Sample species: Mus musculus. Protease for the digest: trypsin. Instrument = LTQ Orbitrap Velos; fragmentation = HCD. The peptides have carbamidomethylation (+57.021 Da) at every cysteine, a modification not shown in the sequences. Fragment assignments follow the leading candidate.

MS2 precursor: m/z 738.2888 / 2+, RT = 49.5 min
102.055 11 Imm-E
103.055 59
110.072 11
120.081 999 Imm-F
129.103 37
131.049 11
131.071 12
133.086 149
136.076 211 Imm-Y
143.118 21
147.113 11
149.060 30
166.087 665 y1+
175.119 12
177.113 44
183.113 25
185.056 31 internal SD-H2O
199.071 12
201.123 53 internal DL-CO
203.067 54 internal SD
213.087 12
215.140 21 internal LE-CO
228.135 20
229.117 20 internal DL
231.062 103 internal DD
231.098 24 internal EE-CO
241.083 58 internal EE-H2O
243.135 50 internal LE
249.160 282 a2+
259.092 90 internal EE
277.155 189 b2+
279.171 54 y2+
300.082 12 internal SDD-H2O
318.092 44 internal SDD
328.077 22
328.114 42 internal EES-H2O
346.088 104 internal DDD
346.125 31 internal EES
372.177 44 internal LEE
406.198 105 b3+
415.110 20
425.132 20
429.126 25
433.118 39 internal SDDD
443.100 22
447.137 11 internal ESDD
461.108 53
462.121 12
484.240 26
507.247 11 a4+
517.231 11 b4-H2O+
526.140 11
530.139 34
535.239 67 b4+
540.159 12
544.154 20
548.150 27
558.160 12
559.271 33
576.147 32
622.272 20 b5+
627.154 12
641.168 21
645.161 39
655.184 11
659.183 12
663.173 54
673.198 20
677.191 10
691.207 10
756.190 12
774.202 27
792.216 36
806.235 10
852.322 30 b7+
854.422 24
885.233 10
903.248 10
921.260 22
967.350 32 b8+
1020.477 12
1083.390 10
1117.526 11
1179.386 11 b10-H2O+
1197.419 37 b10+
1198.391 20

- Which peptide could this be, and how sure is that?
  YLEESDDDDDLF [near certain]

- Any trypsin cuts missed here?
  It has none.

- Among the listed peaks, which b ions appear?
  b2, b3, b4, b5, b7, b8 and b10.